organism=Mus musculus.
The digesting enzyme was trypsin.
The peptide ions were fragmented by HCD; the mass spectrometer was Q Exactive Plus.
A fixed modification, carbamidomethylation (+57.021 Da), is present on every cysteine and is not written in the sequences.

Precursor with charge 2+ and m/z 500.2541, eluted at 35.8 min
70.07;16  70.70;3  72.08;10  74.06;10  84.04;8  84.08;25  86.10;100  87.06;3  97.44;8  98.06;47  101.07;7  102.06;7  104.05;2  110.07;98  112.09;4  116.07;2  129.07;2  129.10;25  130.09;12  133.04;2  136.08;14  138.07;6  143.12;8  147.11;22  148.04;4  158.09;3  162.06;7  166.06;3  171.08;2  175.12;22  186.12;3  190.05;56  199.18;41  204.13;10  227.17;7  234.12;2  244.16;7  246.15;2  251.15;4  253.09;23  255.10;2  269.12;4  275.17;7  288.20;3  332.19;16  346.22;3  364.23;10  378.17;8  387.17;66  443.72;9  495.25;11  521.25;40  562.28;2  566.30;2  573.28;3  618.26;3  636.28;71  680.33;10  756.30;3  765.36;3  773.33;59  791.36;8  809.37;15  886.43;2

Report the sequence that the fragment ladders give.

The precursor sits at m/z 500.2541 with charge 2+, so the neutral mass is 998.494 Da.

y ladder from the C-terminus, baseline water + proton = 19.018:
y1 175.12: +156.10 = R
y(n) 521.25: +346.13 = an open gap
y(n) 636.28: +115.03 = D
y(n) 773.33: +137.05 = H
MH+ - last y ion: 226.17 = maybe L/I + L/I

b ions, from the N-terminus, starting at a proton (1.007):
b2 227.17: +226.16 = maybe L/I + L/I
b3 364.23: +137.06 = H

Partial sequence: <226.16>HD<346.13>R.

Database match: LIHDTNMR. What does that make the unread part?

The gap of 226.16 is LI, calculated 226.168.
The gap of 346.13 is TNM, calculated 346.131.
Total: 998.497 Da calculated, 998.494 Da from the precursor.

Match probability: 0.99
Fragment matches: 175.12 is y1; 521.25 is y4; 636.28 is y5; 773.33 is y6; 387.17 is y6++; 443.72 is y7++; 227.17 is b2; 364.23 is b3; 158.09 is y1-NH3; 618.26 is y5-H2O; 378.17 is y6-H2O++; 346.22 is b3-H2O; 199.18 is a2; 251.15 is IH internal; 253.09 is HD internal; 74.06 is immonium T; 86.10 is immonium L/I; 87.06 is immonium N; 104.05 is immonium M; 110.07 is immonium H; 112.09 is immonium R-NH3